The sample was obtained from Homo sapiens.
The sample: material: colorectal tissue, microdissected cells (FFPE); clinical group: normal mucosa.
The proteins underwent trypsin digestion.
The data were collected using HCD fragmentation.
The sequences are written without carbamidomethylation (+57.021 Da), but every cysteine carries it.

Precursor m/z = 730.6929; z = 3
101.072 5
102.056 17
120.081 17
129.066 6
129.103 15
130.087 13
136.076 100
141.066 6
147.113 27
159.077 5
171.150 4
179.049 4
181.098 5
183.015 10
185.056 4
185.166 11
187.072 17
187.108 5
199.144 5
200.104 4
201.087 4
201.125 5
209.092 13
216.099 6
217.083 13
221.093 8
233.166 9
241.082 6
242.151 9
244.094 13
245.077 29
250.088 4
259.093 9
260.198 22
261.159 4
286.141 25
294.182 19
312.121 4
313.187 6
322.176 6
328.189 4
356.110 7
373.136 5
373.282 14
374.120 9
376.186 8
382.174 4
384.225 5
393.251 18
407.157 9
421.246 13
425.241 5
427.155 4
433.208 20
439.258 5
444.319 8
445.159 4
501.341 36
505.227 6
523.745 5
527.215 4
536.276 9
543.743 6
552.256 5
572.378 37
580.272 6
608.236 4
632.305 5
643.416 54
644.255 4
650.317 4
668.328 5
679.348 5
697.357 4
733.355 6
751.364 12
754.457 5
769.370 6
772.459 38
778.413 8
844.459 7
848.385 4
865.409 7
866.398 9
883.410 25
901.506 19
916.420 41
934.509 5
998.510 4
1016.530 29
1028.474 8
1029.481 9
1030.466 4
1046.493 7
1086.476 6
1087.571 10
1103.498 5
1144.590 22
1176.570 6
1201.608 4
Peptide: EPIVDNTNYGADEEAAGALLK
Reliability: 0.99
Chemical formula: C94H148N24O36
Precursor error: +3.7 ppm
Observed mass: 2189.057 Da
Stretches of unproven order: E1-V4, D5-N6
Matched peaks: {"147.113": "y1 +K", "260.198": "y2 +L", "373.282": "y3 +L", "444.319": "y4 +A", "501.341": "y5 +G", "572.378": "y6 +A", "643.416": "y7 +A", "772.459": "y8 +E", "901.506": "y9 +E", "1016.530": "y10 +D", "1087.571": "y11 +A", "1144.590": "y12 +G", "439.258": "b4", "668.328": "b6 +DN", "769.370": "b7 +T", "883.410": "b8 +N", "1103.498": "b10 +YG", "129.103": "y1-H2O", "130.087": "y1-NH3", "998.510": "y10-H2O", "209.092": "b2-H2O", "322.176": "b3-H2O", "421.246": "b4-H2O", "536.276": "b5-H2O", "650.317": "b6-H2O", "751.364": "b7-H2O", "865.409": "b8-H2O", "866.398": "b8-NH3", "1028.474": "b9-H2O", "1086.476": "b10-NH3", "102.056": "a1", "101.072": "int. GA-CO", "129.066": "int. GA", "159.077": "int. AD-CO", "187.072": "int. AD", "200.104": "int. AAG", "201.087": "int. EA", "216.099": "int. NT", "217.083": "int. DE-CO", "221.093": "int. YG", "241.082": "int. EE-H2O", "242.151": "int. GAL", "244.094": "int. GAD", "245.077": "int. DE", "259.093": "int. EE", "313.187": "int. AGAL", "328.189": "int. IVD", "356.110": "int. DEE-H2O", "373.136": "int. GADE", "374.120": "int. DEE", "407.157": "int. YGAD", "425.241": "int. PIVD", "445.159": "int. ADEE", "136.076": "Y immonium", "1029.481": "b9-H2O M+1"}